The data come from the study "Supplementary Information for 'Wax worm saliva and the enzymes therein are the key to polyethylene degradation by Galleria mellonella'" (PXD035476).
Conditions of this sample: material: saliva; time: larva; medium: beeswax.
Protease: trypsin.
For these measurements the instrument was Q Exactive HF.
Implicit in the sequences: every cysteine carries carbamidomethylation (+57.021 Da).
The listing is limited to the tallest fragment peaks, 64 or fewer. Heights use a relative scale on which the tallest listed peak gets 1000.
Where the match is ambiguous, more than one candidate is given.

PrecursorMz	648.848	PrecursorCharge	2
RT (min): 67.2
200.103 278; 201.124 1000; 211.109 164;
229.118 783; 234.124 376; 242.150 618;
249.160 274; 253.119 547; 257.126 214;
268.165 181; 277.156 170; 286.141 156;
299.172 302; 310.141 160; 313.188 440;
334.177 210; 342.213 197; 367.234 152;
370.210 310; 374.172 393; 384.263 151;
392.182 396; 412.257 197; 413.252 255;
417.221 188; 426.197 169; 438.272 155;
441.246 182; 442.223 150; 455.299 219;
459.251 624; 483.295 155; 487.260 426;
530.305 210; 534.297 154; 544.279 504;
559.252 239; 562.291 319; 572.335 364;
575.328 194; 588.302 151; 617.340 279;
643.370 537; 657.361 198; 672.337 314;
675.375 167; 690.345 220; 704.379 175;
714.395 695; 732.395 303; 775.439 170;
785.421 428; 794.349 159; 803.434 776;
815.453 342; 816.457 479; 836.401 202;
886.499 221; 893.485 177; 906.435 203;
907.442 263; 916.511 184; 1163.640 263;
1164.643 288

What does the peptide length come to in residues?
Its length is 13 residues.

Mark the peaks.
{"y2 +AY": 253.119, "y3 +G": 310.141, "b2 +EV": 229.118, "b3 +Y": 392.182, "b5 +LG": 562.291, "b6 +I": 675.375, "b7 +G": 732.395, "b8 +A": 803.434, "b9 +L": 916.511, "b2-H2O": 211.109, "b3-H2O": 374.172, "b4-H2O": 487.260, "b5-H2O": 544.279, "b6-H2O": 657.361, "b7-H2O": 714.395, "b8-H2O": 785.421, "a2": 201.124, "a5": 534.297, "a8": 775.439, "int. AGA": 200.103, "int. IGA": 242.150, "int. GIGA": 299.172, "int. GALA": 313.188, "int. YLG": 334.177}

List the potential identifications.
EVYLGIGALAGAY
Match confidence: high

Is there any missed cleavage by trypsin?
None.

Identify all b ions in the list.
b2, b3, b5, b6, b7, b8 and b9.

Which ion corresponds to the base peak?
The ion a2 accounts for m/z 201.124: the first 2 residues (EV), charge 1+, minus CO.